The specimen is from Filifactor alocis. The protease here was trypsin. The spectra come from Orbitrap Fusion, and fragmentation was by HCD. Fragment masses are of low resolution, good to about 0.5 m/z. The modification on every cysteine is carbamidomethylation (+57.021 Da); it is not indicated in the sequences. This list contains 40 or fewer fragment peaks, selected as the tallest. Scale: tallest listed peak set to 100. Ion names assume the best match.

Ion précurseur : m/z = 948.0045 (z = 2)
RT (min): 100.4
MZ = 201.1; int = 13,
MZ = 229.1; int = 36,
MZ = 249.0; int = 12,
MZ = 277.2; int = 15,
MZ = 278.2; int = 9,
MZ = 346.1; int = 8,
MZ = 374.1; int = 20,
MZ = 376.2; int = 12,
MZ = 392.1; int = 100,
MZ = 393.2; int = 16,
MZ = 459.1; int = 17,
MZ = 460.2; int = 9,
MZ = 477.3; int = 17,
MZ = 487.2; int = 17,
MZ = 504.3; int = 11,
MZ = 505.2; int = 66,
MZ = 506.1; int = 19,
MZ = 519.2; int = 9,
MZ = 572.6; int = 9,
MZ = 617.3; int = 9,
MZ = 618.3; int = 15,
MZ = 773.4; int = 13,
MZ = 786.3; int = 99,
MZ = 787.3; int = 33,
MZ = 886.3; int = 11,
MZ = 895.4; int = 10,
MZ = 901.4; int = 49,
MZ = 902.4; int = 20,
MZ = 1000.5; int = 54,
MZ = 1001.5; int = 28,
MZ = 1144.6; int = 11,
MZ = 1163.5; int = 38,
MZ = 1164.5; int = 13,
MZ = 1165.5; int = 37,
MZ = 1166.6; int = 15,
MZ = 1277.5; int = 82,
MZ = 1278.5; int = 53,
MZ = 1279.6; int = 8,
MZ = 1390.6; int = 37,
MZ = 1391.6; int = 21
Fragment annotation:
786.3  y8
901.4  y9
1000.5  y10
1163.5  y11
1277.5  y12
1390.6  y13
229.1  b2
895.4  b7
201.1  a2
477.3  a4
374.1  b3-H2O or y4-H2O
392.1  y4 or b3
487.2  b4-H2O or y5-H2O
505.2  y5 or b4
618.3  y6 or b5
787.3  y8+i
902.4  y9+i
1001.5  y10+i
1164.5  y11+i
1278.5  y12+i
1391.6  y13+i
Match: EVYLINYVDPAIIGGMK
Probability correct: 99%
PTMs: none
Elemental formula: C88H139N19O25S
Monoisotopic mass: 1893.9910 Da
Backbone bonds with an ion: 7 of 16
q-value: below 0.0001
From protein: ATP synthase subunit delta (atpH, D6GTQ7)
Protein positions: 137-153
Protein's organism: Filifactor alocis